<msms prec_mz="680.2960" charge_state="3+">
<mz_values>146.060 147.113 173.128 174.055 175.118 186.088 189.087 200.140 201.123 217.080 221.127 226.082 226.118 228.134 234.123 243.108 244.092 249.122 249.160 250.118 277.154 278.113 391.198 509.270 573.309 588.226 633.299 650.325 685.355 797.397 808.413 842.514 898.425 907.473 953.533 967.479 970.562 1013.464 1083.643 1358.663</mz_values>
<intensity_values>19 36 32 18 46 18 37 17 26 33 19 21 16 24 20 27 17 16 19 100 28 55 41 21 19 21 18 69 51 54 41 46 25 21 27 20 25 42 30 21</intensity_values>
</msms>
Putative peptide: SENQEFYQDTFGQQW(kyn)K
P(correct): 35%
Alternatives: n/a
Peak identities: 650.325 (y5), 797.397 (y6), 1013.464 (y8), 189.087 (a2), 147.113 (y1), 217.080 (b2), 898.425 (y7), 588.226 (b5), 633.299 (y5-NH3)

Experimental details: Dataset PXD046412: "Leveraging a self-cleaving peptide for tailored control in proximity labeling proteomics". This sample is of Homo sapiens origin. Experimental condition: material: cells; extract: streptavidin pull-down of biotinylated proteins. The peptides result from digestion with trypsin. Instrument = Q Exactive HF. The peak lists were processed by MaxQuant, which moves fragments of known charge to their 1+ m/z.